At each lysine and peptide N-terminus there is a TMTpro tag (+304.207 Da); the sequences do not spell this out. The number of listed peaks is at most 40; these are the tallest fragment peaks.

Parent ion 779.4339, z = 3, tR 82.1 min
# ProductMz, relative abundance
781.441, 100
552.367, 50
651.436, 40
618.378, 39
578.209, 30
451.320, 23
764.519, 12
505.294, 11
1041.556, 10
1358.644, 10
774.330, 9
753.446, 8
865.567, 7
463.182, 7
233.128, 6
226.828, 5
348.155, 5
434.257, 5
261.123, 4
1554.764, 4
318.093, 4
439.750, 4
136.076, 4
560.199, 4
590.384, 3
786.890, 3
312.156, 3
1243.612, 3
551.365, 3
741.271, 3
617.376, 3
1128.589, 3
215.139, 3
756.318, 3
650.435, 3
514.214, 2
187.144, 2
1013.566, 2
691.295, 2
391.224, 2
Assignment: EALYPYSDDLTIVTK
Reliability: confident
Mods: only the fixed ones
Calculated monoisotopic mass: 2335.2808 Da
Mass error: -0.4 ppm
Neutral mass: 2335.280 Da
Order taken from the database: P5-Y6
Identified fragments: 136.076: Y immonium, 187.144: internal LT-CO, 215.139: internal LT, 233.128: internal YP-CO, 261.123: internal YP, 318.093: internal SDD, 348.155: internal PYS, 434.257: b1, 451.320: y1, 463.182: internal PYSD, 505.294: b2, 552.367: y2, 578.209: internal PYSDD, 590.384: a3, 618.378: b3, 651.436: y3, 691.295: internal PYSDDL, 753.446: a4, 764.519: y4, 781.441: b4, 865.567: y5, 1013.566: a6, 1041.556: b6, 1128.589: b7, 1243.612: b8, 1358.644: b9, 1554.764: b11-H2O

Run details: Digest: trypsin. Data acquired on Orbitrap Fusion Lumos.